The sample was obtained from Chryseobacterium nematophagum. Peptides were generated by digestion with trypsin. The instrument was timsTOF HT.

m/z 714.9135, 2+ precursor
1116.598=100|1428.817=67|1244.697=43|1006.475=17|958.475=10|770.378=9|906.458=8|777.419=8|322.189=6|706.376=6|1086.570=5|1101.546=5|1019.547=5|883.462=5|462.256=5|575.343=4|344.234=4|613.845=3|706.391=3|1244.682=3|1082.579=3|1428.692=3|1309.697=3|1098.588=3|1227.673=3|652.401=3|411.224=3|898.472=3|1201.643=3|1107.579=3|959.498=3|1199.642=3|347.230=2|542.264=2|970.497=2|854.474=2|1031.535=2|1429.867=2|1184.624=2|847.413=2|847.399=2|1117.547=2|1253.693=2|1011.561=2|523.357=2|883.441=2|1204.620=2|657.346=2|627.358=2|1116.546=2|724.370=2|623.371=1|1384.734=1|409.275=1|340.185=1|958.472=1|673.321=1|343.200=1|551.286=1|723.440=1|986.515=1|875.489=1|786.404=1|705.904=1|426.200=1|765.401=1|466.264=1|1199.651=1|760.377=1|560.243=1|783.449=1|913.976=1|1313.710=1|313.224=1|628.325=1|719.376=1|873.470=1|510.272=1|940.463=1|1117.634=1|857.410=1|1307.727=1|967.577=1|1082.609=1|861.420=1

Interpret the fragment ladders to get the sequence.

The precursor's neutral mass is 1427.812 Da, given m/z 714.9135 and charge 2+.

The y ladder begins at 19.018 (water plus a proton) and is read from the C-terminus:
y 347.230: +328.212 = a gap that this step does not resolve
y 462.256: +115.026 = D
y 575.343: +113.087 = L/I
y 706.376: +131.033 = M
y 777.419: +71.043 = A
y 906.458: +129.039 = E
y 1019.547: +113.089 = L/I
y 1116.598: +97.051 = P
y 1244.697: +128.099 = K
Gap from the last y ion to MH+: 184.12 = maybe A + L/I; order not shown

We read the b series from the N-terminus, starting from a proton (1.007):
b 313.224: +312.217 = possibly R + R
b 523.357: +210.133 = maybe L/I + P; order not shown
b 652.401: +129.044 = E
b 723.440: +71.039 = A
b 854.474: +131.034 = M
b 967.577: +113.103 = L/I

That gives [184.12]KPLEAMLD[328.212]; these steps do not settle the rest. L stands for leucine or isoleucine, which have the same mass.

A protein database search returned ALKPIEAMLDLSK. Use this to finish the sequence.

184.12 = AL (calculated 184.121)
328.212 = LSK (calculated 328.211)
Whole peptide: calculated 1427.806 Da, measured 1427.812.

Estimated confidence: 99%
Marked peaks: b3 = 313.224; internal PIE = 340.185; y3 = 347.230; internal PIEA = 411.224; y4 = 462.256; y9^2 = 510.272; b5 = 523.357; internal PIEAM = 542.264; y5 = 575.343; y11-H2O^2 = 613.845; b6 = 652.401; precursor-H2O^2 = 705.904; y6 = 706.376; precursor-NH3^2 = 706.391; b7 = 723.440; y7-NH3 = 760.377; y7 = 777.419; b8 = 854.474; y8 = 906.458; b9 = 967.577; y9 = 1019.547; b10 = 1082.579; y10-H2O = 1098.588; y10 = 1116.598; y11-NH3 = 1227.673; y11 = 1244.697; precursor = 1428.817